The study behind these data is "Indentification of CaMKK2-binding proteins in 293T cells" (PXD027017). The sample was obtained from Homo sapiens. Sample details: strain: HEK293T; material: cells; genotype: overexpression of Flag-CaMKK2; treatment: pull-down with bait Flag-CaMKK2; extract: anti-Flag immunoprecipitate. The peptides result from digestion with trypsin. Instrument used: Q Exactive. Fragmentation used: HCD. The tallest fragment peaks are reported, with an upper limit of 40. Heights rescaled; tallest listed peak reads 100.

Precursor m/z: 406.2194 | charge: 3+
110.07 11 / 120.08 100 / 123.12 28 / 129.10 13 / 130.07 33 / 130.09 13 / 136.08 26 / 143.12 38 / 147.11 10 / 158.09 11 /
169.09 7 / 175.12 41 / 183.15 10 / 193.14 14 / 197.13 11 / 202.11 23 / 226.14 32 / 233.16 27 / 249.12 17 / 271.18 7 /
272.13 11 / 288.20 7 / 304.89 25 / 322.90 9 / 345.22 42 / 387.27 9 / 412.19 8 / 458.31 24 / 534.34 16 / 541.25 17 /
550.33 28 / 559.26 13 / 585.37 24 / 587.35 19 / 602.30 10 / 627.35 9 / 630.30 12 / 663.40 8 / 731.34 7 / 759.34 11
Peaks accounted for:
175.12: y1+
288.20: y2+
345.22: y3+
458.31: y4+
587.35: y5+
272.13: b2+
559.26: b4+
630.30: b5+
759.34: b6+
158.09: y1-NH3+
271.18: y2-NH3+
541.25: b4-H2O+
602.30: a5+
731.34: a6+
Ranked matches: {"RDWTAELGIR": "99%"}
Theoretical neutral mass: 1215.6360 Da; Error: +0.3 ppm; Source protein: Ubiquitin-conjugating enzyme E2 S (UBE2S, Q16763); Protein positions: 101-110; Precursor neutral mass: 1215.636 Da